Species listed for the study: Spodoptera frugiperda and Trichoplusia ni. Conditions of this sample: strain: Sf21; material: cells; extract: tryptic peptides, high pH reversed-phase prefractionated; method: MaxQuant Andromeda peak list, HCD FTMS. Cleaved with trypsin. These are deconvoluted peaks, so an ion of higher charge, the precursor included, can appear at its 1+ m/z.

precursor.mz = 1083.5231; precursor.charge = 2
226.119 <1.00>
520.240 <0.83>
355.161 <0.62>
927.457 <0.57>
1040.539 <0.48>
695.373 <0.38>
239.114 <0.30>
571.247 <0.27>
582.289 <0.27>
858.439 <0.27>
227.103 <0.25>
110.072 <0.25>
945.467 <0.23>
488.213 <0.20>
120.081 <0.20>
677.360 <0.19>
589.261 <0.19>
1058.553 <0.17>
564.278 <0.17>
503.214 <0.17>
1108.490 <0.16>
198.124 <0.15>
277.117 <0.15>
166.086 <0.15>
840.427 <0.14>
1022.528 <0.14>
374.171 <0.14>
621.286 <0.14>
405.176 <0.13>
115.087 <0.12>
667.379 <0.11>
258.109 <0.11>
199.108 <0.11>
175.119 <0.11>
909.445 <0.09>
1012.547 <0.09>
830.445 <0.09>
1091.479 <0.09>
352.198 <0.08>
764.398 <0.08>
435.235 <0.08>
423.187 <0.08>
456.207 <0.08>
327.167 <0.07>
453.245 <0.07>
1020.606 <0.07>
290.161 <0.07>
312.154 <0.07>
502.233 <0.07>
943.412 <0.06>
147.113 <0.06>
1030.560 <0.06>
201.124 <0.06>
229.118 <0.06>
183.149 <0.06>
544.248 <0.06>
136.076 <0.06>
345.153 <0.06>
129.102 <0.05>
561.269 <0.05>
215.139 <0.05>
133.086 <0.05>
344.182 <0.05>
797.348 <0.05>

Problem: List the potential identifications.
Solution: HTLTELYSIPEFNTPQEF
Match confidence: 99%
Could also be: none close

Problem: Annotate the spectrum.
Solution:
110.072: imm. H
120.081: imm. F
136.076: imm. Y
166.086: y1
198.124: PQ-CO internal
199.108: TP internal
201.124: SI internal
215.139: TL internal
226.119: PQ internal
227.103: PE internal
239.114: b2
258.109: QE internal
277.117: y2-H2O
327.167: TPQ internal
344.182: LTE internal
352.198: b3
355.161: PQE internal
374.171: PEF internal
405.176: y3-H2O
423.187: y3
435.235: b4-H2O
453.245: b4
456.207: TPQE internal
488.213: PEFN internal
502.233: y4-H2O
503.214: y4-NH3
520.240: y4
564.278: b5-H2O
582.289: b5
589.261: PEFNT internal
621.286: y5
667.379: a6
677.360: b6-H2O
695.373: b6
830.445: a7
840.427: b7-H2O
858.439: b7
927.457: b8-H2O
945.467: b8
1030.560: a9
1040.539: b9-H2O
1058.553: b9
1108.490: y9

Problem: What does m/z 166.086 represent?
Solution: The ion y1 gives the peak at m/z 166.086; it corresponds to the last residue (F), charge 1+.

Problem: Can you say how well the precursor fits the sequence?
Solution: Compared with the calculated m/z (1083.5231), the error amounts to 0.0 ppm.